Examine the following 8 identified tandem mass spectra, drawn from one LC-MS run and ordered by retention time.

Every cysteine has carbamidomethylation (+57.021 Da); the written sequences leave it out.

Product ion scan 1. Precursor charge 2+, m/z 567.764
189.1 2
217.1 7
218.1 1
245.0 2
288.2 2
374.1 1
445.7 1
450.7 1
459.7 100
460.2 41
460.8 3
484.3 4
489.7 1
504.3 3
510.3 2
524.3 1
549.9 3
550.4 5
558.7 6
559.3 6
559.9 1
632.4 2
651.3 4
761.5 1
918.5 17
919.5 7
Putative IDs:
1) SEPGLSNSSEK (90%)
Assigned peaks: a2 at 189.1; b2 at 217.1; y9^2 at 459.7; b5 at 484.3; precursor-H2O^2 at 558.7; y6 at 651.3; y9 at 918.5; y9 13C at 919.5

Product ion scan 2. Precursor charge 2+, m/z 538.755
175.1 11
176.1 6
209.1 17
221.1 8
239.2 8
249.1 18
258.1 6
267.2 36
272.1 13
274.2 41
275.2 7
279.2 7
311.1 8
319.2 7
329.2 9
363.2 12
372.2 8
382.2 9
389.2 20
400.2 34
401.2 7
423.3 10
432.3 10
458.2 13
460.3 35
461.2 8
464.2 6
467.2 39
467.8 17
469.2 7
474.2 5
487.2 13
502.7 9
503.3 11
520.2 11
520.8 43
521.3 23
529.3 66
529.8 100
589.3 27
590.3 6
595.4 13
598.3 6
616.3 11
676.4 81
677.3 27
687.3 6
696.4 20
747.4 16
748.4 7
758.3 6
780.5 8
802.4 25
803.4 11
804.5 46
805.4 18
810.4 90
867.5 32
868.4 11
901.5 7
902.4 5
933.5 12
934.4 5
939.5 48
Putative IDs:
1) HENTYLSGR (99%)
Assigned peaks: y1 at 175.1; a2 at 239.2; b2-H2O at 249.1; b2 at 267.2; y3 at 319.2; b3-H2O at 363.2; b7^2 at 423.3; y4 at 432.3; b4-H2O at 464.2; precursor-H2O^2 at 529.8; y5 at 595.4; y6 at 696.4; b6 at 758.3; y7 at 810.4; y8 at 939.5

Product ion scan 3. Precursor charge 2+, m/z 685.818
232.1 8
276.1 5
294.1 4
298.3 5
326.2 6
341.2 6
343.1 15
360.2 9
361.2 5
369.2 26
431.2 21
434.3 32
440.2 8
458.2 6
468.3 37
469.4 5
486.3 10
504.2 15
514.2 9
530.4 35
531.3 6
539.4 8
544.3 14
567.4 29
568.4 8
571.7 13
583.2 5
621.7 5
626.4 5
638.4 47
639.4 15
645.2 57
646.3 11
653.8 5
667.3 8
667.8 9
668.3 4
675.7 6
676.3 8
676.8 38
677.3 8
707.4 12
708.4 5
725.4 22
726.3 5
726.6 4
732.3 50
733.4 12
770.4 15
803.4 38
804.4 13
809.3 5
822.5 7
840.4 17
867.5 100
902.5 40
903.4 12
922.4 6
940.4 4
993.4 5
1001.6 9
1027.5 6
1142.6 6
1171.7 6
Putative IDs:
1) EVDCPPELAQGR (99%)
Assigned peaks: y2 at 232.1; b3-H2O at 326.2; y3-NH3 at 343.1; y3 at 360.2; y4 at 431.2; y8^2 at 434.3; b4-H2O at 486.3; b4 at 504.2; y9^2 at 514.2; y5 at 544.3; y10^2 at 571.7; b5-H2O at 583.2; precursor-H2O^2 at 676.8; y7 at 770.4; b7-H2O at 809.3; y8 at 867.5; b8-H2O at 922.4; b8 at 940.4; b9-H2O at 993.4; y9 at 1027.5; y10 at 1142.6

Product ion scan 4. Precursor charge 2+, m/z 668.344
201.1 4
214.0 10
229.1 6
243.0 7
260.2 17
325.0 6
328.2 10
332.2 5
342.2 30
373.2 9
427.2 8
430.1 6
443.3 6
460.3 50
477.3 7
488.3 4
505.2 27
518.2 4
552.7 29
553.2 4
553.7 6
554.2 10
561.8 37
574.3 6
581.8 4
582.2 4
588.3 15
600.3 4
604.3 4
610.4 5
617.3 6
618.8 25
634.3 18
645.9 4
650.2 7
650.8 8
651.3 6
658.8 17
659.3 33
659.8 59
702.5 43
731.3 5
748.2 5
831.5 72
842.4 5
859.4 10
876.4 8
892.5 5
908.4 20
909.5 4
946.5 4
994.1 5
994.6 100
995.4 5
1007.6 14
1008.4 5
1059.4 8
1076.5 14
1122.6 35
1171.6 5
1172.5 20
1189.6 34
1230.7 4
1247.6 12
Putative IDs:
1) VNQYENQSLIK (99%)
Assigned peaks: b2 at 214.0; y2 at 260.2; b3-NH3 at 325.0; b3 at 342.2; y3 at 373.2; y4-NH3 at 443.3; y4 at 460.3; a4 at 477.3; b4-NH3 at 488.3; b4 at 505.2; y9^2 at 561.8; y5 at 588.3; b5-NH3 at 617.3; y10^2 at 618.8; b5 at 634.3; precursor-H2O^2 at 659.8; y6 at 702.5; b6-NH3 at 731.3; b6 at 748.2; y7 at 831.5; b7-NH3 at 859.4; b7 at 876.4; b8-NH3 at 946.5; y8 at 994.6; y8 13C at 995.4; b9 at 1076.5; y9 at 1122.6; b10-H2O at 1171.6; b10-NH3 at 1172.5; b10 at 1189.6

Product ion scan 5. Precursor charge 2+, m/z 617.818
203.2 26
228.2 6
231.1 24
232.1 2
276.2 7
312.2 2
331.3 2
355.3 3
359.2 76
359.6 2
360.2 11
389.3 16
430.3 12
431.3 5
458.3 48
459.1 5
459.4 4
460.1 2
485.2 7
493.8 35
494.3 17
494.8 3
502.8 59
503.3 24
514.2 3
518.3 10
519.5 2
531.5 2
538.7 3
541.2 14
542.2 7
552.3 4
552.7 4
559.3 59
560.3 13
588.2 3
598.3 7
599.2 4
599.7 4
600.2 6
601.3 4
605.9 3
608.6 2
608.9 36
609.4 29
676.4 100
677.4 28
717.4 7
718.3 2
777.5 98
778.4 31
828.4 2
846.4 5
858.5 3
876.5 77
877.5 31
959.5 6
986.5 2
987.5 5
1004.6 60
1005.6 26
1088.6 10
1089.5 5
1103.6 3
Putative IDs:
1) MVQVTGTELEK (99%)
Assigned peaks: a2 at 203.2; b2 at 231.1; y2 at 276.2; a3 at 331.3; b3 at 359.2; y3 at 389.3; a4 at 430.3; b4 at 458.3; b4 13C at 459.1; y9^2 at 502.8; y4 at 518.3; y4 13C at 519.5; b5-H2O at 541.2; b5 at 559.3; b5 13C at 560.3; b6-H2O at 598.3; b6-H2O 13C at 599.2; precursor-H2O^2 at 608.9; y6 at 676.4; y6 13C at 677.4; b7 at 717.4; b7 13C at 718.3; y7 at 777.5; y7 13C at 778.4; b8-H2O at 828.4; b8 at 846.4; y8-H2O at 858.5; y8 at 876.5; y8 13C at 877.5; b9 at 959.5; y9-H2O at 986.5; y9-NH3 at 987.5; y9 at 1004.6; y9 13C at 1005.6; b10 at 1088.6; b10 13C at 1089.5; y10 at 1103.6

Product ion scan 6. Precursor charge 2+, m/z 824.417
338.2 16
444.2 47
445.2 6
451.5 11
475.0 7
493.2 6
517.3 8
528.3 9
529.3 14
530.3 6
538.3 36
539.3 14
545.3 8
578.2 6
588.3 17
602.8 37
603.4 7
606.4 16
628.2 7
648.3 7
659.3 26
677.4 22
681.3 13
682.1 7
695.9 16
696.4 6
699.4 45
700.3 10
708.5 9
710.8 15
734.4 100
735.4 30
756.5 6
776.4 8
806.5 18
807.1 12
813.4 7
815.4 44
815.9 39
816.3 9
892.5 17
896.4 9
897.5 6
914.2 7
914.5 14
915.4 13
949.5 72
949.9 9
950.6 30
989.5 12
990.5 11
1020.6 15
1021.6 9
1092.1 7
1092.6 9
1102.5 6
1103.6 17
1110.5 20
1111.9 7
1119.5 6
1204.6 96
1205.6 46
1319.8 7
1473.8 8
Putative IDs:
1) LTNDPSAGGTPVSLYR (99%)
Assigned peaks: y2 at 338.2; b4 at 444.2; b4 13C at 445.2; y3 at 451.5; y4 at 538.3; y4 13C at 539.3; y11-H2O^2 at 545.3; y12^2 at 602.8; b6 at 628.2; b7-H2O at 681.3; b7-H2O 13C at 682.1; b7 at 699.4; b7 13C at 700.3; y14-H2O^2 at 708.5; y6 at 734.4; y6 13C at 735.4; b8 at 756.5; b9 at 813.4; precursor-H2O^2 at 815.4; y8 at 892.5; b10-H2O at 896.4; b10 at 914.5; y9 at 949.5; y10 at 1020.6; y10 13C at 1021.6; b12-H2O at 1092.6; b12 at 1110.5; y12 at 1204.6; y12 13C at 1205.6; y13 at 1319.8; b15 at 1473.8

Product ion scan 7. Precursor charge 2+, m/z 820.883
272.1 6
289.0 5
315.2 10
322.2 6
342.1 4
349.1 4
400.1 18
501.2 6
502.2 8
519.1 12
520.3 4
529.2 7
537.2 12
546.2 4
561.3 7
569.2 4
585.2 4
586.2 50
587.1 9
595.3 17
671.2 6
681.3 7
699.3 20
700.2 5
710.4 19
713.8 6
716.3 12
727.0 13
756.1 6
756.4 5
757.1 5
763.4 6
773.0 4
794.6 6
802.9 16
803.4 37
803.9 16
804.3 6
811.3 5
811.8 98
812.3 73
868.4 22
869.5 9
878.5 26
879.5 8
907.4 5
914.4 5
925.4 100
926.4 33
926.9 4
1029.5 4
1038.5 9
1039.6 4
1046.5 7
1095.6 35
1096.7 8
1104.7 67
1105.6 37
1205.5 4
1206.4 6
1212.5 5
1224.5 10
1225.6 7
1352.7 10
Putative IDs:
1) GMCSTPEPGYSLTLK (90%)
Assigned peaks: b3 at 349.1; b5-H2O at 519.1; b5-H2O 13C at 520.3; b5 at 537.2; y5 at 561.3; y13^2 at 727.0; precursor-H2O^2 at 811.8; y8 at 878.5; y8 13C at 879.5; y10 at 1104.7; y10 13C at 1105.6

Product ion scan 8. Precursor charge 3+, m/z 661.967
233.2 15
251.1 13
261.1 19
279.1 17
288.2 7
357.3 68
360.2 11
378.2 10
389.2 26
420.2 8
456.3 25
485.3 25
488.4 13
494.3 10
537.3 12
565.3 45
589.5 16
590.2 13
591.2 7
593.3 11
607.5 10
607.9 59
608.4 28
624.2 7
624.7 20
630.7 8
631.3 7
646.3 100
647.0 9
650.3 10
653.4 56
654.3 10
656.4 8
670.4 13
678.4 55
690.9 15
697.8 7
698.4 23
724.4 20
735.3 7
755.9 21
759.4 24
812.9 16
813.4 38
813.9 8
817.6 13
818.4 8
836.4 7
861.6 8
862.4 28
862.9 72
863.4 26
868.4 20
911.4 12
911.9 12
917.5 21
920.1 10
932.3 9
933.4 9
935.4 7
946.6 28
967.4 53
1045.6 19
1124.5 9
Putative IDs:
1) YPVDDFPFAAHMVSMEK (90%)
Assigned peaks: a2 at 233.2; b2 at 261.1; b3 at 360.2; y3-H2O at 389.2; y4 at 494.3; b5 at 590.2; b5 13C at 591.2; y5 at 593.3; y16^3 at 607.9; y11^2 at 624.7; b11^2 at 630.7; y12^2 at 697.8; y6 at 724.4; y14^2 at 812.9; y7 at 861.6; y15^2 at 862.4; y8 at 932.3

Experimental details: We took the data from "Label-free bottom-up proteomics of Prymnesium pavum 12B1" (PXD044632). In terms of species, the sample is from Prymnesium parvum. The sample: strain: 12B1; material: lyophilized cell pellet; extract: tryptic peptides (urea/SDS lysate). The enzyme used for digestion was trypsin. Run on Orbitrap Fusion, fragmented with CID. Fragments were measured at unit resolution, so match them within 0.5 m/z.